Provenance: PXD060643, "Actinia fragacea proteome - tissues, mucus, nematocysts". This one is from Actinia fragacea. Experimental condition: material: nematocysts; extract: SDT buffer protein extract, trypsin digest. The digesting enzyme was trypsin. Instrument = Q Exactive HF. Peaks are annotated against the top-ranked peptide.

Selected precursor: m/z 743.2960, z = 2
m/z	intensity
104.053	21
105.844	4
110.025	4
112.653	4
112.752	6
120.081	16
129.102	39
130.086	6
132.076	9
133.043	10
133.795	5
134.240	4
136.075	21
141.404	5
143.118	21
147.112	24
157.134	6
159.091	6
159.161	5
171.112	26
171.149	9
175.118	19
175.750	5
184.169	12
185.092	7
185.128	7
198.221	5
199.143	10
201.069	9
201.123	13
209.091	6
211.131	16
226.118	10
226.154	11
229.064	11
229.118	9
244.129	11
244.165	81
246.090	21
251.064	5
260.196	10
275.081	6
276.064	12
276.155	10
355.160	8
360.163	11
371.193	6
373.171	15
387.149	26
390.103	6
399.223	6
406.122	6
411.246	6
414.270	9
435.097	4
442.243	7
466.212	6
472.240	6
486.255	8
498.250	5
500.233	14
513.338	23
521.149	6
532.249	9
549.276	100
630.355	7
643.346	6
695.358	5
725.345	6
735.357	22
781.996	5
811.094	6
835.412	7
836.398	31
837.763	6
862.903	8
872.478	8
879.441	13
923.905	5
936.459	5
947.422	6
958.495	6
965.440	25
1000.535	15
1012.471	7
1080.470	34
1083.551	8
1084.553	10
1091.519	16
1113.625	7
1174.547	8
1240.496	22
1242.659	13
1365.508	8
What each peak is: 175.118 [y1 +R], 549.276 [y4 +PNY], 735.357 [y5 +W], 836.398 [y6 +T], 965.440 [y7 +E], 1080.470 [y8 +D], 1240.496 [y9 +C(+57.02)], 246.090 [b2 +MN], 406.122 [b3 +C(+57.02)], 521.149 [b4 +D], 532.249 [y4-NH3], 947.422 [y7-H2O], 229.064 [b2-NH3], 104.053 [M immonium], 133.043 [C(cam) immonium], 136.075 [Y immonium], 159.091 [W immonium]
Putative peptide: MNC(+57.02)DETWPNYR
Reliability: 99%
Modified residues: carbamidomethylation on C3
Molecular formula: C62H88N18O21S2
Explained intensity: 32%
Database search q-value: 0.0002
Protein: Unconventional myosin-Id-like (LOC116307808, A0A6P8J2Y0)
Position in protein: 641-651
Neutral mass: 1484.577 Da
Likely interfering peptide: DKEIQELQNQLK, 2+, precursor 743.40. Ions: 147.112 [y1], 244.129 [b2], 260.196 [y2], 373.171 [b3], 486.255 [b4], 630.355 [y5], 872.478 [y7], 1000.535 [y8], 1113.625 [y9], 1242.659 [y10]